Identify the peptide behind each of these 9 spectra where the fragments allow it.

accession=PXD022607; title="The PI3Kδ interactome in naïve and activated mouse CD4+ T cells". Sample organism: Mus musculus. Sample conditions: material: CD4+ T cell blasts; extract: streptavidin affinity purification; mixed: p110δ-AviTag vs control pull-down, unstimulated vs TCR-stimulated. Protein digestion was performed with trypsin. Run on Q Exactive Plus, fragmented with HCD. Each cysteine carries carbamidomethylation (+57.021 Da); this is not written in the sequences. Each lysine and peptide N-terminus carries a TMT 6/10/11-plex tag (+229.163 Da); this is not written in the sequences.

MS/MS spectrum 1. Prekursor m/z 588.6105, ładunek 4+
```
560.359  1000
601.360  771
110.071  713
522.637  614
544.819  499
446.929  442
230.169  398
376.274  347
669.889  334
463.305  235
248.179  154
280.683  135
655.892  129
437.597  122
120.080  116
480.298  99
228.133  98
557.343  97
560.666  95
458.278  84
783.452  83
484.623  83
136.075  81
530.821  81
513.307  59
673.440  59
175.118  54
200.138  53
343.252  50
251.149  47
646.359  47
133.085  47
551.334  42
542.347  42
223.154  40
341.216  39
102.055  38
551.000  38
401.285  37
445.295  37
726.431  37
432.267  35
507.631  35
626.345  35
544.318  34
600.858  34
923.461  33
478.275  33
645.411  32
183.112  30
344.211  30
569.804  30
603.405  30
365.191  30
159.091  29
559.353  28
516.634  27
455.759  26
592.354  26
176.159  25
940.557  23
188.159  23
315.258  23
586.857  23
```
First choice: LDSGKELHINLIPSK
Assignment confidence: confident
Chemical formula: C98[13C]12H186N23[15N]3O29
Precursor error: -2.7 ppm
Share of listed intensity explained: 79%
Residues whose order the peaks leave open: S3-K5
Peak labels:
E immonium: 102.055
H immonium: 110.071
IN-CO internal: 200.138
y2-H2O(2+): 223.154
IN internal: 228.133
intact tag: 230.169
LH internal: 251.149
y3(2+): 280.683
a1: 315.258
INL internal: 341.216
b1: 343.252
HIN internal: 365.191
y1: 376.274
y2-H2O: 445.295
b8(3+): 446.929
b2: 458.278
y2: 463.305
LHIN internal: 478.275
b5(2+): 480.298
b9(3+): 484.623
b10(3+): 522.637
y3-H2O: 542.347
b6(2+): 544.819
y3: 560.359
b7-H2O(2+): 592.354
b7(2+): 601.360
b8(2+): 669.889
y4: 673.440
b9(2+): 726.431
b10(2+): 783.452

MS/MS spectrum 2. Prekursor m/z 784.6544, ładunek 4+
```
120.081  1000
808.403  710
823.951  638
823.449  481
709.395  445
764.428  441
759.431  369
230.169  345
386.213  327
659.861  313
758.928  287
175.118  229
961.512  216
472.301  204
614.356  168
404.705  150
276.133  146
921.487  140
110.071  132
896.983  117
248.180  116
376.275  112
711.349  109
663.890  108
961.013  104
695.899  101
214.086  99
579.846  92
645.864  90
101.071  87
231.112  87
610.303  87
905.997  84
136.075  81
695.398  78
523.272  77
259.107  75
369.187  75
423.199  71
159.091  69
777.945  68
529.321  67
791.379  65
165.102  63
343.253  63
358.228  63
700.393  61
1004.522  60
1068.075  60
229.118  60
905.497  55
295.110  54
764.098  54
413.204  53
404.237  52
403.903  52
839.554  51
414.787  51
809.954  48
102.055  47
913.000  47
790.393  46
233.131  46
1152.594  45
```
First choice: QLKDNTCVVEFQFM[+15.9949]LPTSHPNR
Assignment confidence: confident
Chemical formula: C132[13C]8H221N35[15N]2O40S2
Precursor error: -5.2 ppm
Share of listed intensity explained: 75%
Residues whose order the peaks leave open: L2-K3, F13-M14, P20-N21
Peak labels:
Q immonium: 101.071
E immonium: 102.055
H immonium: 110.071
F immonium: 120.081
y1: 175.118
VE internal: 229.118
intact tag: 230.169
FQ internal: 276.133
FM[+15.9949] internal: 295.110
b1: 358.228
y3-NH3: 369.187
y3: 386.213
y7(2+): 404.705
b3(2+): 414.787
FQF internal: 423.199
b4(2+): 472.301
y4: 523.272
b5(2+): 529.321
b6(2+): 579.846
y5: 610.303
b7(2+): 659.861
b8-H2O(2+): 700.393
b8(2+): 709.395
y6: 711.349
b9(2+): 758.928
b9(2+) M+1: 759.431
y7-H2O: 790.393
y7-NH3: 791.379
y7: 808.403
b10(2+): 823.449
b10(2+) M+1: 823.951
b11(2+): 896.983
y8: 921.487
b12(2+): 961.013
b12(2+) M+1: 961.512
y9-CH4SO: 1004.522

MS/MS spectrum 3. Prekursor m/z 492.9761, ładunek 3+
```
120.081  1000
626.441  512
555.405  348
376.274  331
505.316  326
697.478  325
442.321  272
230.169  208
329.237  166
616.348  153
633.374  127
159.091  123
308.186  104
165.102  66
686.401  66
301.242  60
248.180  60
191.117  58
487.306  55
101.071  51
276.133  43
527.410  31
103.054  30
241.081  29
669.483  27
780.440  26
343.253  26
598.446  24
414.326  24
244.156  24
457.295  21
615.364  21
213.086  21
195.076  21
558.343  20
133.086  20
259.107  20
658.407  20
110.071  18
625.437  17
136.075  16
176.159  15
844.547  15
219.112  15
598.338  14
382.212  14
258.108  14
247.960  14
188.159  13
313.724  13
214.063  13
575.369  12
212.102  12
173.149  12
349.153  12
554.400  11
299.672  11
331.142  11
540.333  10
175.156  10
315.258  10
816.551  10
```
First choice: VLLAAFQEK
Assignment confidence: confident
Chemical formula: C64[13C]8H119N13[15N]2O17
Precursor error: -3.6 ppm
Share of listed intensity explained: 85%
Residues whose order the peaks leave open: none
Peak labels:
Q immonium: 101.071
F immonium: 120.081
AF-CO internal: 191.117
AF internal: 219.112
intact tag: 230.169
y2-H2O(2+): 244.156
QE internal: 258.108
FQ internal: 276.133
a1: 301.242
y3-H2O(2+): 308.186
b1: 329.237
y1: 376.274
y4-NH3(2+): 382.212
a2: 414.326
b2: 442.321
p-NH3(3+): 487.306
y2: 505.316
a3: 527.410
b3: 555.405
a4: 598.446
y3-H2O: 615.364
y3-NH3: 616.348
b4: 626.441
y3: 633.374
a5: 669.483
b5: 697.478
y4: 780.440
a6: 816.551
b6: 844.547

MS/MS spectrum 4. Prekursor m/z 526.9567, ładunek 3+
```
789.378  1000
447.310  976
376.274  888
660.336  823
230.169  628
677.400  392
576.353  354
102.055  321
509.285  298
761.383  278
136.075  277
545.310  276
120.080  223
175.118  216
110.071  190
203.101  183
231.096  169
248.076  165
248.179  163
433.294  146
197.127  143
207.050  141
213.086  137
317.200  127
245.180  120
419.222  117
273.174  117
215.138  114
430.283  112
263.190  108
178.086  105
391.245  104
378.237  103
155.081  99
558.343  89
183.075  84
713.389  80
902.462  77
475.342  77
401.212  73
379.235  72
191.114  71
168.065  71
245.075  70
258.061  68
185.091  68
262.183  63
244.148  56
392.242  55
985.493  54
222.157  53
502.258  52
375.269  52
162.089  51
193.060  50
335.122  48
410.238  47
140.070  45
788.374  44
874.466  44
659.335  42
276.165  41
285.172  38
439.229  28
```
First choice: SIDDEITEAK
Assignment confidence: confident
Chemical formula: C62[13C]8H117N13[15N]2O25
Precursor error: -4.5 ppm
Share of listed intensity explained: 64%
Residues whose order the peaks leave open: none
Peak labels:
E immonium: 102.055
IT-H2O internal: 197.127
TE-CO internal: 203.101
TE-H2O internal: 213.086
IT internal: 215.138
intact tag: 230.169
TE internal: 231.096
DE internal: 245.075
b1: 317.200
y1: 376.274
b2: 430.283
y2: 447.310
b3: 545.310
y3-H2O: 558.343
y3: 576.353
b4: 660.336
y4: 677.400
a5: 761.383
b5: 789.378
a6: 874.466
b6: 902.462
b7-H2O: 985.493

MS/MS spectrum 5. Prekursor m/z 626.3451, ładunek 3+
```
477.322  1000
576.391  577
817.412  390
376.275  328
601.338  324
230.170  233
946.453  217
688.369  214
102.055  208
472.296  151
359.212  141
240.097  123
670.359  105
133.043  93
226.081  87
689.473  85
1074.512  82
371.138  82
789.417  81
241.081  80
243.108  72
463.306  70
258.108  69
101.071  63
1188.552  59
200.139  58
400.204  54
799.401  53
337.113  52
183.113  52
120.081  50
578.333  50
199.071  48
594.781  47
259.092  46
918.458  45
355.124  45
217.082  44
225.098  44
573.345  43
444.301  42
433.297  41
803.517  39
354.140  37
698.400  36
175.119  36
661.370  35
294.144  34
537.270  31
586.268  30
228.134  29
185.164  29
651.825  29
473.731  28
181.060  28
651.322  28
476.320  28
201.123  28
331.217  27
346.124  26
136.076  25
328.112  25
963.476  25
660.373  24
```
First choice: EIESEEQNLVTK
Assignment confidence: confident
Chemical formula: C75[13C]8H139N17[15N]2O29
Precursor error: -3.2 ppm
Share of listed intensity explained: 82%
Residues whose order the peaks leave open: none
Peak labels:
Q immonium: 101.071
E immonium: 102.055
VT-H2O internal: 183.113
ES-H2O internal: 199.071
NL-CO internal: 200.139
VT internal: 201.123
ES internal: 217.082
NL internal: 228.134
intact tag: 230.170
EQ-H2O internal: 240.097
EE-H2O internal: 241.081
QN internal: 243.108
EQ internal: 258.108
EE internal: 259.092
ESE-H2O internal: 328.112
a1: 331.217
ESE internal: 346.124
b1: 359.212
y1: 376.275
a2: 444.301
b2: 472.296
y2: 477.322
a3: 573.345
y3: 576.391
b3: 601.338
a4: 660.373
b4-H2O: 670.359
b4: 688.369
y4: 689.473
a5: 789.417
b5-H2O: 799.401
y5: 803.517
b5: 817.412
a6: 918.458
b6: 946.453
b7: 1074.512
b8: 1188.552

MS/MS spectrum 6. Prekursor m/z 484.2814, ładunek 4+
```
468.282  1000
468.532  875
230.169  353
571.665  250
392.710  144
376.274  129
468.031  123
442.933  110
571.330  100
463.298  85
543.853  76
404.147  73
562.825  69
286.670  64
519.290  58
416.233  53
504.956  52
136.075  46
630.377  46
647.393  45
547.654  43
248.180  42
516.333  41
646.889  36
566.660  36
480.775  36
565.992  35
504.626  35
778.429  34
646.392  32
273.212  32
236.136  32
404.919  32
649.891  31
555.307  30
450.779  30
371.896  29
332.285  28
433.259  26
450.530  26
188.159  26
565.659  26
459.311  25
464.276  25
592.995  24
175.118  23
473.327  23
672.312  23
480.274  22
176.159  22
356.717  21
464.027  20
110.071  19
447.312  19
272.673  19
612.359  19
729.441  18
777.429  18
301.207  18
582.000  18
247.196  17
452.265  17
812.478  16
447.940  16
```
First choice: ADRPDKVNGM[+15.9949]K
Assignment confidence: fairly confident
Chemical formula: C74[13C]12H147N20[15N]3O24S
Precursor error: -3.0 ppm
Share of listed intensity explained: 60%
Residues whose order the peaks leave open: P4-D5, K6-N8, G9-M10
Peak labels:
intact tag: 230.169
a1: 273.212
b3(2+): 286.670
b1: 301.207
y1: 376.274
b5(2+): 392.710
b2: 416.233
b8(3+): 452.265
y2-CH4SO: 459.311
p-CH4SO(4+): 468.282
p-CH4SO(4+) M+1: 468.532
y3-CH4SO: 516.333
b3-NH3: 555.307
b6-NH3(2+): 562.825
b7-NH3(2+): 612.359
y4-CH4SO: 630.377
y5-CH4SO: 729.441

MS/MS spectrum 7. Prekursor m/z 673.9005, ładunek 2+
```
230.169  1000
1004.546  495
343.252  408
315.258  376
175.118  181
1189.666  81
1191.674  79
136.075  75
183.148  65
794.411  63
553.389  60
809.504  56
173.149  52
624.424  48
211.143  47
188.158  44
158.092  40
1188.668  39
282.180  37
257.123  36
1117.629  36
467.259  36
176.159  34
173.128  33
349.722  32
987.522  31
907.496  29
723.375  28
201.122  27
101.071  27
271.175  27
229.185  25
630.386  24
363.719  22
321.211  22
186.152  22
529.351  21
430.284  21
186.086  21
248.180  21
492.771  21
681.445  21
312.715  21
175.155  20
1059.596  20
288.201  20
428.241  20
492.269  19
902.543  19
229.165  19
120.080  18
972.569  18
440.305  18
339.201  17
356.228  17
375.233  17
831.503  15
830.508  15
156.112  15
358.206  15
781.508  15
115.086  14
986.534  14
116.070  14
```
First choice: LPLAGQYSLR
Assignment confidence: confident
Chemical formula: C59[13C]4H104N15[15N]O16
Precursor error: -4.2 ppm
Share of listed intensity explained: 81%
Residues whose order the peaks leave open: none
Peak labels:
Q immonium: 101.071
Y immonium: 136.075
y1-NH3: 158.092
SL-CO internal: 173.128
y1: 175.118
PL-CO internal: 183.148
GQ internal: 186.086
SL internal: 201.122
PL internal: 211.143
intact tag: 230.169
AGQ internal: 257.123
y2-NH3: 271.175
PLA internal: 282.180
y2: 288.201
a1: 315.258
PLAG internal: 339.201
b1: 343.252
y3-NH3: 358.206
y3: 375.233
b2: 440.305
PLAGQ internal: 467.259
b3: 553.389
b4: 624.424
b5: 681.445
y6: 723.375
a6: 781.508
y7: 794.411
b6: 809.504
y8: 907.496
b7: 972.569
y9-H2O: 986.534
y9-NH3: 987.522
y9: 1004.546
b8: 1059.596

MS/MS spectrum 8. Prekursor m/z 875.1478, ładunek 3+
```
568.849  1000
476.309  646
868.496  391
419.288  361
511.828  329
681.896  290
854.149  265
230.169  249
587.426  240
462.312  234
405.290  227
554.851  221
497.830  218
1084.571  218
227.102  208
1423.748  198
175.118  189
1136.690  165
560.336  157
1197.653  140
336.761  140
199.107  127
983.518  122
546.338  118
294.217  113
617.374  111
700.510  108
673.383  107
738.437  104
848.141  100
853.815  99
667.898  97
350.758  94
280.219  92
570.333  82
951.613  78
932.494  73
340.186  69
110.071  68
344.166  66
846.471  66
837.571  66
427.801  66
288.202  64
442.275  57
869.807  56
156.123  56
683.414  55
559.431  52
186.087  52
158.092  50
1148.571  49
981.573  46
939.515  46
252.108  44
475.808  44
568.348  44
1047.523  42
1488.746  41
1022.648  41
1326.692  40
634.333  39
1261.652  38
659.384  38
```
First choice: KIHNANPELTDGQIQAM[+15.9949]LR
Assignment confidence: confident
Chemical formula: C107[13C]8H193N31[15N]2O34S
Precursor error: -3.9 ppm
Share of listed intensity explained: 79%
Residues whose order the peaks leave open: G12-I14, Q15-M17
Peak labels:
H immonium: 110.071
y1-NH3: 158.092
y1: 175.118
NA internal: 186.087
PE-CO internal: 199.107
PE internal: 227.102
intact tag: 230.169
HN internal: 252.108
y2: 288.202
b1(2+): 294.217
PEL internal: 340.186
b2(2+): 350.758
b3(2+): 419.288
y4-CH4SO: 442.275
b4(2+): 476.309
b5(2+): 511.828
a1: 559.431
b6-NH3(2+): 560.336
b6(2+): 568.849
y5-CH4SO: 570.333
b1: 587.426
b7(2+): 617.374
y5: 634.333
b8-NH3(2+): 673.383
b8(2+): 681.896
y6-CH4SO: 683.414
b2: 700.510
b9(2+): 738.437
b3: 837.571
b11(2+): 846.471
p-CH4SO(3+): 853.815
p-CH4SO(3+) M+1: 854.149
y8-CH4SO: 868.496
y8: 932.494
b4: 951.613
y9-CH4SO: 983.518
b5: 1022.648
y9: 1047.523
y10-CH4SO: 1084.571
b6: 1136.690
y10: 1148.571
y11-CH4SO: 1197.653
y11: 1261.652
y12-CH4SO: 1326.692
y13-CH4SO: 1423.748

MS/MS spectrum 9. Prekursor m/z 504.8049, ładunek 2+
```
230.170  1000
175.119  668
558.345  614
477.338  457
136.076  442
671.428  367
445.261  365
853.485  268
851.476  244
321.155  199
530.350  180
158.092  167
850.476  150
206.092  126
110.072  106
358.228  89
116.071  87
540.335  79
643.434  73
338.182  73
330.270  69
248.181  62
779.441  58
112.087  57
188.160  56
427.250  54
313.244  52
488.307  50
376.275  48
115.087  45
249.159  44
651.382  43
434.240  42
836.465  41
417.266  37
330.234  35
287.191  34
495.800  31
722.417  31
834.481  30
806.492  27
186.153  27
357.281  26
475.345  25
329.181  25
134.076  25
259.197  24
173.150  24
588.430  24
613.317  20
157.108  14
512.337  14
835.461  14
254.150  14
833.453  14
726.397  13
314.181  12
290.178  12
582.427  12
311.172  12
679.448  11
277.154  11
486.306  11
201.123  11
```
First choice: GASLIYR
Assignment confidence: tentative
Competing matches: GASLLYR (tentative)
Peak labels, taking the likeliest candidate:
R-NH3 immonium: 112.087
Y immonium: 136.076
y1-H2O: 157.108
y1-NH3: 158.092
y1: 175.119
SL internal: 201.123
intact tag: 230.170
IY-CO internal: 249.159
a1: 259.197
IY internal: 277.154
b1: 287.191
y2-NH3: 321.155
a2: 330.234
y2: 338.182
b2: 358.228
a3: 417.266
b3-H2O: 427.250
y3-NH3: 434.240
b3: 445.261
p-H2O(2+): 495.800
a4: 530.350
b4-H2O: 540.335
b4: 558.345
a5: 643.434
y5: 651.382
b5: 671.428
y6: 722.417